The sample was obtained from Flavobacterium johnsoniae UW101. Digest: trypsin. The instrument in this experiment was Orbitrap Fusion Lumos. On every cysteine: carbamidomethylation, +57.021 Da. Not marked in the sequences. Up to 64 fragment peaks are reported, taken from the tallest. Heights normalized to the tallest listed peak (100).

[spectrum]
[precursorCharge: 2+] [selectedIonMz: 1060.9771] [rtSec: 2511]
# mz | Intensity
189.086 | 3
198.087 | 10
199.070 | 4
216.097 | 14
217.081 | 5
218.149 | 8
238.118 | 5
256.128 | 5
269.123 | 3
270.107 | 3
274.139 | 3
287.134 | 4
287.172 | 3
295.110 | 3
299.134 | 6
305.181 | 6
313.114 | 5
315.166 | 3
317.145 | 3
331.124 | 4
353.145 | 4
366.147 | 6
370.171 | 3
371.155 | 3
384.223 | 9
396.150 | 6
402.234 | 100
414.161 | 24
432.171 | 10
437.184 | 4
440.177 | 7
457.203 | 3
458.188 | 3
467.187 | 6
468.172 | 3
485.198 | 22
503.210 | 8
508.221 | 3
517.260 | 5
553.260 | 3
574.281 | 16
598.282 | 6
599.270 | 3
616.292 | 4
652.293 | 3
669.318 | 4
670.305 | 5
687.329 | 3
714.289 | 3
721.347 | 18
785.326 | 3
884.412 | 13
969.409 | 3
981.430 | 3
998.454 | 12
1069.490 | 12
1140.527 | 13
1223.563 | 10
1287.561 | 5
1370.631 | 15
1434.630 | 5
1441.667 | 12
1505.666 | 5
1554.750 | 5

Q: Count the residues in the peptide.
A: 20 residues in total.

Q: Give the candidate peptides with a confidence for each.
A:
* DTNTALAFM[Oxidation]AANYFGDPSAK (0.99)

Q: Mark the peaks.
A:
218.149  y2 +AK
305.181  y3 +S
402.234  y4 +P
517.260  y5 +D
574.281  y6 +G
721.347  y7 +F
884.412  y8 +Y
998.454  y9 +N
1069.490  y10 +A
1140.527  y11 +A
1287.561  y12 +M[Oxidation]
1434.630  y13 +F
1505.666  y14 +A
217.081  b2 +DT
331.124  b3 +N
432.171  b4 +T
503.210  b5 +A
616.292  b6 +L
687.329  b7 +A
981.430  b9 +FM[Oxidation]
287.172  y3-H2O
384.223  y4-H2O
1223.563  y12-CH4SO
1370.631  y13-CH4SO
1441.667  y14-CH4SO
1554.750  y15-CH4SO
199.070  b2-H2O
313.114  b3-H2O
414.161  b4-H2O
485.198  b5-H2O
598.282  b6-H2O
599.270  b6-NH3
669.318  b7-H2O
670.305  b7-NH3
189.086  a2
198.087  internal TN-H2O
216.097  internal TN
238.118  internal PSA-H2O
256.128  internal PSA
269.123  internal NTA-H2O
270.107  internal GDP
287.134  internal NTA
295.110  internal FM[Oxidation]
299.134  internal TNT-H2O
317.145  internal TNT
366.147  internal AFM[Oxidation]
371.155  internal DPSA
437.184  internal AFM[Oxidation]A

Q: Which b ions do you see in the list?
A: b2, b3, b4, b5, b6, b7 and b9.